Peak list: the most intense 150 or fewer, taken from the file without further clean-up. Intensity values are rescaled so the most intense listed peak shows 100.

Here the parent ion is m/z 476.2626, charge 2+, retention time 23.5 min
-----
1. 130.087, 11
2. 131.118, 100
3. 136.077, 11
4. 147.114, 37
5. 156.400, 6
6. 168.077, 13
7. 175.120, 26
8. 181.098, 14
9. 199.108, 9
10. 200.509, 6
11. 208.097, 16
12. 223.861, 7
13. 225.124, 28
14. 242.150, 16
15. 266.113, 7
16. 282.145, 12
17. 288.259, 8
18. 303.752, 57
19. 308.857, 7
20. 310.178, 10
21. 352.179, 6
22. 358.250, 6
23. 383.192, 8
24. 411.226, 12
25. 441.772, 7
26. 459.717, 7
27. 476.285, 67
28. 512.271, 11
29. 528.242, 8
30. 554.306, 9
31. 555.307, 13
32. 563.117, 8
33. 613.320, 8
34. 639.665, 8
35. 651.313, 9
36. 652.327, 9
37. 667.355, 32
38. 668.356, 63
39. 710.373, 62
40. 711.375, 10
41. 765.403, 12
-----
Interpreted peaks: y1 = 147.114; y2 = 310.178; y3 = 411.226; y4 = 512.271; y5 = 613.320; y6 = 710.373; b2 = 242.150; y1-NH3 = 130.087; b2-NH3 = 225.124; imm. Y = 136.077; y6 iso1 = 711.375
Likeliest peptide: LQPTTTYK
Estimated probability: 99%
Modifications: none; Chemical formula: C43H70N10O14; Precursor error: +3.5 ppm; Matched intensity: 28%; Backbone bonds with an ion: 6 of 7; Observed mass: 950.511 Da; Order not fixed by the main ion series: L1-Q2

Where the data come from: Sample from Equus caballus. Sample details: material: dental pulp of cheek tooth; extract: guanidine hydrochloride extract. Protein cleavage by trypsin. Spectra from Q Exactive HF.